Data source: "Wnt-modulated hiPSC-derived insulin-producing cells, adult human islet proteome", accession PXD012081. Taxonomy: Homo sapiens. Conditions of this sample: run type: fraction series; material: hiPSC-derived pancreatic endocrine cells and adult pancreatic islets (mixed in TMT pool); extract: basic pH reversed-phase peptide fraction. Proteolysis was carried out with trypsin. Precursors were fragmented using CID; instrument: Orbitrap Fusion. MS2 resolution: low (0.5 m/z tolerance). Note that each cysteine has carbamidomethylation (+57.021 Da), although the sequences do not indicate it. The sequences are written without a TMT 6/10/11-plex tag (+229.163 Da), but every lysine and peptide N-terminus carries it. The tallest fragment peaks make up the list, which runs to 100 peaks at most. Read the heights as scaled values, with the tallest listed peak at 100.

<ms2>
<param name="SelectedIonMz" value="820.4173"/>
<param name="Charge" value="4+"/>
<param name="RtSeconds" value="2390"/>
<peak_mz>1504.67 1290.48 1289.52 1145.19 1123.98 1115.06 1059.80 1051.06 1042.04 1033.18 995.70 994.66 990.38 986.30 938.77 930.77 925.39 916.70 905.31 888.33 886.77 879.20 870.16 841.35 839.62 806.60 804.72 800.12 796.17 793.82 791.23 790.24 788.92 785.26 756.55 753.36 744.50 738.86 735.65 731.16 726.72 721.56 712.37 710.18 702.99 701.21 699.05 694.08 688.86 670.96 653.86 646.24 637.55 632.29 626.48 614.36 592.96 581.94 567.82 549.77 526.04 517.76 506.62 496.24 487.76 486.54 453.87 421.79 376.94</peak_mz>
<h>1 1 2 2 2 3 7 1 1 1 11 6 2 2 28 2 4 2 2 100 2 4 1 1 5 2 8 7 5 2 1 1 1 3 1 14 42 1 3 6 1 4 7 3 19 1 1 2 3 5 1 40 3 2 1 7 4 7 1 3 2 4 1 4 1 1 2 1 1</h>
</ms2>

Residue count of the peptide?
Its length is 22 residues.

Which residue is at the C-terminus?
Lysine, K.

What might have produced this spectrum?
M(+15.99)EFHDQQELTPSTAEPSDQKEK
Reliability: confident
Other contenders: none close

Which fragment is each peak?
646.24: b8²⁺, 710.18: y8²⁺, 796.17: y10²⁺, 839.62: y11²⁺, 888.33: y12²⁺, 905.31: b5, 938.77: y13²⁺, 995.70: b15²⁺, 1059.80: y15²⁺

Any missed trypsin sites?
No cut occurred after K20, so the count is 1.

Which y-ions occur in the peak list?
y8, y10, y11, y12, y13 and y15.